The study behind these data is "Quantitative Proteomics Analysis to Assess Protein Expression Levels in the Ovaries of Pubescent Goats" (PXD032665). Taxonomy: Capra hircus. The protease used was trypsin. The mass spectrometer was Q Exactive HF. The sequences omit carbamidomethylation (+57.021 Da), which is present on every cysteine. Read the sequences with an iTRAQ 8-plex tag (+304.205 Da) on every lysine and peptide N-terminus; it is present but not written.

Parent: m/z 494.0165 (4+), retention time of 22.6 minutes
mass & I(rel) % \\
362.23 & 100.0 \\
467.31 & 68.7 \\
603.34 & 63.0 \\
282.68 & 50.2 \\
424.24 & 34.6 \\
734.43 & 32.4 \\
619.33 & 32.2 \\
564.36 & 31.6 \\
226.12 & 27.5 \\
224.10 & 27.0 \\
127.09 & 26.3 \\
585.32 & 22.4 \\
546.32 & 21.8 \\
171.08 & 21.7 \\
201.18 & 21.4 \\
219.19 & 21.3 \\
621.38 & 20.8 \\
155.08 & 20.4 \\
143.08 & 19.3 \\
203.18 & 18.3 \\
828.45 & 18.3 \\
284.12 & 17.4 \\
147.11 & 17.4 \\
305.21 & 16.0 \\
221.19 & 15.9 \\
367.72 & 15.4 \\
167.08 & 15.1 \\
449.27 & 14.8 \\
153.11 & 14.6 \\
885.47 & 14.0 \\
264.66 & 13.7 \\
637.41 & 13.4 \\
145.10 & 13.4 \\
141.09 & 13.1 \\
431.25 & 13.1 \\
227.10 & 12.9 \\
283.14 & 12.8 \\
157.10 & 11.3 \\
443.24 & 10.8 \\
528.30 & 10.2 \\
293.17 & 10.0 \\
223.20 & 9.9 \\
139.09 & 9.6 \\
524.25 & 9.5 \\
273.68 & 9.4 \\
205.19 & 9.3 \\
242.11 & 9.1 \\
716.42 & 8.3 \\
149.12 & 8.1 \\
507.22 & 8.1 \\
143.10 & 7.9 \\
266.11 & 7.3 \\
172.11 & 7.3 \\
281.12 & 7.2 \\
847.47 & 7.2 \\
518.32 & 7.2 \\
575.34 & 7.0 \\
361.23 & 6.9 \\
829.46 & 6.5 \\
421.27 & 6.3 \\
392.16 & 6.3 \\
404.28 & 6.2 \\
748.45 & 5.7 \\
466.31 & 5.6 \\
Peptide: GPSGPQGPSGP[Oxidation]P[Oxidation]GP[Oxidation]K
Posterior probability: 85%
Modifications: oxidation on P11, oxidation on P12 and oxidation on P14
Elemental formula: C71[13C]14H137N23[15N]2O28
Calculated monoisotopic mass: 1972.0475 Da
Precursor mass error: -5.4 ppm
Explained intensity: 48%
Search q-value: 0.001
Order taken from the database: P2-S3, P5-Q6, P8-G10, P14-K15
Peak labels:
- 224.10: internal PSG-H2O
- 242.11: internal PSG
- 282.68: y2++
- 283.14: internal GPQ
- 284.12: internal GP[Oxidation]P[Oxidation]
- 305.21: intact tag
- 362.23: b1
- 367.72: y4++
- 424.24: y5++
- 518.32: a3
- 524.25: internal PSGPQG
- 528.30: b3-H2O
- 546.32: b3
- 564.36: y2
- 575.34: a4
- 585.32: b4-H2O
- 603.34: b4
- 621.38: y3
- 716.42: y4-H2O
- 734.43: y4
- 828.45: b6
- 847.47: y5
- 885.47: b7